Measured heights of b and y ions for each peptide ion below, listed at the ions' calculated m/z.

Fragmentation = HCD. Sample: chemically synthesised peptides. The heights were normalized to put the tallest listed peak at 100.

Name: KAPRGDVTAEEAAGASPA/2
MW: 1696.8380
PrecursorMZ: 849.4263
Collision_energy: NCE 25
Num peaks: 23
187.108 41 y2
274.140 19 y3
402.198 2 y5
473.235 3 y6
544.273 1 y7
577.794 4 b11^2+
613.312 10 b12^2+
625.342 3 b6
648.831 14 b13^2+
677.341 17 b14^2+
712.860 45 b15^2+
724.410 2 b7
749.860 4 y16^2+
756.376 100 b16^2+
785.379 1 y17^2+
804.902 6 b17^2+
896.495 2 b9
1025.537 3 b10
1154.580 4 b11
1225.617 5 b12
1296.654 6 b13
1424.713 5 b15
1511.745 5 b16

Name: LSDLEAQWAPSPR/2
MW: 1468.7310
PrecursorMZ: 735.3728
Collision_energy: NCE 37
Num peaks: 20
175.119 9 y1
201.123 33 b2
272.172 20 y2
316.150 72 b3
359.204 8 y3
421.219 2 y7^2+
429.234 3 b4
456.257 100 y4
527.294 72 y5
558.277 5 b5
629.314 4 b6
713.373 70 y6
757.373 2 b7
841.432 45 y7
912.469 82 y8
1014.489 1 b9
1041.511 50 y9
1154.595 13 y10
1269.622 12 y11
1356.654 9 y12

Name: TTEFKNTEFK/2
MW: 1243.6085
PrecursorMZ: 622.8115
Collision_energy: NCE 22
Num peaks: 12
147.113 20 y1
203.103 30 b2
294.181 100 y2
332.145 23 b3
479.214 22 b4
521.764 66 y8^2+
572.288 32 y9^2+
638.314 10 y5
766.409 22 y6
913.478 37 y7
951.442 79 b8
1042.520 39 y8

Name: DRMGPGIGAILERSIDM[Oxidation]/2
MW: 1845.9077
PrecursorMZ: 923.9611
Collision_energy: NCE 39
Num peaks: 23
166.053 8 y1
272.135 24 b2
281.080 10 y2
392.692 3 b8^2+
403.176 5 b3
428.211 9 b9^2+
460.197 7 b4
484.753 5 b10^2+
541.295 2 b11^2+
614.271 6 b6
637.297 2 y5
683.867 21 b13^2+
727.383 17 b14^2+
766.340 2 y6
783.925 27 b15^2+
841.438 100 b16^2+
855.414 21 b9
866.448 7 y16^2+
879.424 3 y7
968.498 24 b10
1081.582 13 b11
1120.567 5 y10
1210.625 12 b12

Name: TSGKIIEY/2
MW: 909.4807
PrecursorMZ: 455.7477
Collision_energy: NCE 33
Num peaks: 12
182.081 100 y1
189.087 28 b2
300.689 2 b6^2+
311.124 5 y2
374.203 19 b4
424.208 3 y3
487.287 41 b5
600.372 25 b6
665.387 2 y5
722.408 17 y6
729.414 11 b7
809.440 11 y7

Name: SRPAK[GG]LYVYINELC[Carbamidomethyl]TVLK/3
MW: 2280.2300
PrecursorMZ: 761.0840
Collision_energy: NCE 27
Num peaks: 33
147.113 10 y1
244.140 14 b2
260.197 9 y2
359.265 4 y3
384.230 5 b6^2+
412.230 5 b4
460.313 7 y4
465.761 22 b7^2+
488.760 3 y8^2+
515.296 36 b8^2+
545.302 5 y9^2+
596.827 48 b9^2+
620.344 22 y5
626.834 7 y10^2+
653.369 16 b10^2+
654.368 13 b5
676.368 3 y11^2+
710.391 6 b11^2+
733.428 32 y6
767.452 17 b6
774.912 12 b12^2+
831.454 6 b13^2+
862.470 26 y7
930.516 23 b7
976.513 100 y8
1011.527 5 b16^2+
1019.556 3 y16^2+
1029.584 38 b8
1089.597 42 y9
1192.647 19 b9
1252.661 43 y10
1305.731 5 b10
1351.729 14 y11

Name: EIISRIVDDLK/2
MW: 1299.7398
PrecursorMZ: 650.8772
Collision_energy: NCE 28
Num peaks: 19
147.113 34 y1
243.134 8 b2
260.197 89 y2
375.224 28 y3
490.251 7 y4
521.282 3 b9^2+
529.814 6 y9^2+
586.356 8 y10^2+
589.319 3 y5
599.351 3 b5
702.403 2 y6
712.435 3 b6
811.504 7 b7
858.504 1 y7
926.531 29 b8
945.536 6 y8
1041.557 100 b9
1058.620 8 y9
1154.642 23 b10

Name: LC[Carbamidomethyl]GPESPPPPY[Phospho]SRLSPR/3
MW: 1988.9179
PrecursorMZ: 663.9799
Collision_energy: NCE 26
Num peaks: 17
274.122 17 b2
331.143 6 b3
528.255 2 y8^2+
557.239 3 b5
576.782 16 y9^2+
625.308 28 y10^2+
644.271 6 b6
673.834 100 y11^2+
717.350 19 y12^2+
741.324 1 b7
781.872 3 y13^2+
830.398 17 y14^2+
858.909 62 y15^2+
938.924 2 y16^2+
1055.503 2 y8
1152.556 5 y9
1249.609 3 y10

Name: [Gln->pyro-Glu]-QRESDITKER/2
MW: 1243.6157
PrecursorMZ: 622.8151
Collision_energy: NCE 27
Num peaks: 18
175.119 54 y1
268.140 23 b2
304.162 7 y2
397.183 8 b3
424.727 2 y7^2+
432.257 5 y3
484.215 2 b4
533.304 8 y4
535.759 4 b9^2+
599.242 100 b5
646.388 96 y5
712.326 5 b6
761.415 4 y6
813.374 2 b7
848.447 6 y7
941.469 8 b8
977.490 16 y8
1070.511 26 b9